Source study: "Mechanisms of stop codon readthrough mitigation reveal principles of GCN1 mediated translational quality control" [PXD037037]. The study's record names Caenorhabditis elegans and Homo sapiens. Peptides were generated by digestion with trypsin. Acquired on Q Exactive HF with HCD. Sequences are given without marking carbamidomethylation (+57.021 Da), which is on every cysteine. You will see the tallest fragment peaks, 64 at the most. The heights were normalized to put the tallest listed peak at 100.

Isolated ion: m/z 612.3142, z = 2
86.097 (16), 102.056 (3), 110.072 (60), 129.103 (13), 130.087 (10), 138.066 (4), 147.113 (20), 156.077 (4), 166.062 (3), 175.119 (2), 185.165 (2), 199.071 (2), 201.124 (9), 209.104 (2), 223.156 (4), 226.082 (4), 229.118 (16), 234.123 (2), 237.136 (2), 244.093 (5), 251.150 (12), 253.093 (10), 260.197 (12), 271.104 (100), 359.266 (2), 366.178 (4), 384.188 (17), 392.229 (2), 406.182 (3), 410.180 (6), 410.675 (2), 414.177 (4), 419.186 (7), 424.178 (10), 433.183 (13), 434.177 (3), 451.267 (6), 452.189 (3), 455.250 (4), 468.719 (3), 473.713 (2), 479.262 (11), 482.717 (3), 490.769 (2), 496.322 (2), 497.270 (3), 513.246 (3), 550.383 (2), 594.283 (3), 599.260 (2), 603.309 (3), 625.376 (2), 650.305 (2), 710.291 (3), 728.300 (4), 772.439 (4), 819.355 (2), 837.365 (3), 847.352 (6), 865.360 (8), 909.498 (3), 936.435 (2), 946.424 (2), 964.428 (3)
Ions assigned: 147.11 y1 +K, 260.20 y2 +I, 359.27 y3 +V, 496.32 y4 +H, 772.44 y6 +FE, 909.50 y7 +H, 455.25 y7++, 490.77 y8++ +A, 244.09 b2 +EN, 452.19 b4 +AH, 599.26 b5 +F, 728.30 b6 +E, 865.36 b7 +H, 433.18 b7++, 964.43 b8 +V, 482.72 b8++, 129.10 y1-H2O, 130.09 y1-NH3, 226.08 b2-H2O, 434.18 b4-H2O, 710.29 b6-H2O, 847.35 b7-H2O, 424.18 b7-H2O++, 946.42 b8-H2O, 473.71 b8-H2O++, 102.06 a1, 837.37 a7, 936.44 a8, 603.31 prec-H2O++, 209.10 internal-AH, 237.14 internal-HV, 366.18 internal-EHV, 414.18 internal-HFE, 479.26 internal-EHVI, 513.25 internal-FEHV, 86.10 Imm-L/I, 110.07 Imm-H
Peptide candidates:
- ENAHFEHVIK - 99%
Modifications: none
Monoisotopic mass: 1222.6095 Da
Mass error: +3.6 ppm
Intensity explained: 53%
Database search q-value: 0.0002
From protein: glutamate--tRNA ligase (ears-1, Q23315)
Position in protein: 240-249
Order not shown by the fragments: E1-N2